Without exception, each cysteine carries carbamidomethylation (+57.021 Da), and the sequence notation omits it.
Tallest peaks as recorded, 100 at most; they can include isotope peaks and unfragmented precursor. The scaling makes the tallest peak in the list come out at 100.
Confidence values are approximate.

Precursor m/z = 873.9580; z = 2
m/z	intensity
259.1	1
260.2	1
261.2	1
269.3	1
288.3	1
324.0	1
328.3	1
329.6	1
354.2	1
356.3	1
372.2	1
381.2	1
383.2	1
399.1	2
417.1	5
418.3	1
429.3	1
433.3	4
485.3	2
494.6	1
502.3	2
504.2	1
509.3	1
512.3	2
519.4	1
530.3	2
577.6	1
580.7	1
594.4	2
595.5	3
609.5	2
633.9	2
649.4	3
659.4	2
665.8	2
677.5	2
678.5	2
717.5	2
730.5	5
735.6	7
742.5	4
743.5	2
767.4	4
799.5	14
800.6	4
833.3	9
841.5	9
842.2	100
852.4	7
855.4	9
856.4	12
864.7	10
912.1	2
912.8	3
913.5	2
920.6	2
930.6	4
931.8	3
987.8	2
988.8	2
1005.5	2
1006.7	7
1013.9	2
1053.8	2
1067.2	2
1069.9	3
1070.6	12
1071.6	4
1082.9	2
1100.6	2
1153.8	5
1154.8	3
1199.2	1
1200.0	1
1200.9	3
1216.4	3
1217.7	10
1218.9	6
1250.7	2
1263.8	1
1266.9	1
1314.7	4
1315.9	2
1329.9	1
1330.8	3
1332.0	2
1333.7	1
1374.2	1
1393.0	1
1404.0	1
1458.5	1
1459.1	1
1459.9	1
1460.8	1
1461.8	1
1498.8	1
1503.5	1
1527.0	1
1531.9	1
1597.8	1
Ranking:
- TGEEIFGTIGM[Oxidation]R[Label:13C(6)]PNAK[Label:2H(4)]: 0.99
PTMs: oxidation on M11, a heavy SILAC label on R12 and a SILAC label on K16
Elemental formula: C68[13C]6H117[2H]4N21O25S
Mass error: -0.1 ppm
Matched intensity: 29%
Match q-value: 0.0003
Source protein: Protein arginine N-methyltransferase 1 (PRMT1, Q99873)
Protein positions: 327-342
Precursor neutral mass: 1745.901 Da
Residues whose order the peaks leave open: T1-E3, G7-I9, P13-K16
Annotation:
433.3  y4
595.5  y5
742.5  y6
799.5  y7
1070.6  y10
1217.7  y11
609.5  y11^2
1330.8  y12
730.5  y13^2
417.1  b4
530.3  b5
1005.5  b10
1314.7  b12
512.3  b5-18
659.4  b6-18
930.6  b9-18
649.4  a6
864.7  parent-18^2
418.3  b4 isotope
743.5  y6 isotope
800.6  y7 isotope
1071.6  y10 isotope
1315.9  b12 isotope
1332.0  y12 isotope

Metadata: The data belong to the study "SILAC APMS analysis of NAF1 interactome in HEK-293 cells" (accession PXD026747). Species sampled: Homo sapiens. Experimental condition: strain: Flp-In T-REx 293; material: cells; time: 3 h induction. Proteolytic enzyme: trypsin. The data come from LTQ Orbitrap Elite. MS2 resolution: low (0.5 m/z tolerance).